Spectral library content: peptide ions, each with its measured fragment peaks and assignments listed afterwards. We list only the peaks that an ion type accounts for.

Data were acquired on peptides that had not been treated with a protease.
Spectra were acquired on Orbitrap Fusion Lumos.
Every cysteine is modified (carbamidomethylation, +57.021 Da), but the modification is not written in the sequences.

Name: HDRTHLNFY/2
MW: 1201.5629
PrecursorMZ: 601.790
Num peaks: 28
110.071 8 H immonium
120.080 5 F immonium
136.075 4 Y immonium
182.080 2 y1
228.133 1 internal-LN
234.123 6 internal-NF-CO
253.092 4 b2
262.118 3 internal-NF
329.149 5 y2
371.688 1 b6-H2O 2+
409.193 1 b3
428.710 2 b7-H2O 2+
502.243 2 b8-H2O 2+
502.738 2 b8-NH3 2+
510.237 1 b4
592.782 2 precursor-H2O 2+
619.304 2 a5
647.298 25 b5
732.391 16 a6
760.384 27 b6
846.429 6 a7
857.400 7 b7-NH3
874.426 100 b7
950.481 5 y7
993.496 28 a8
1021.491 33 b8
1065.504 11 y8
1202.566 59 precursor
Estimated probability: 99%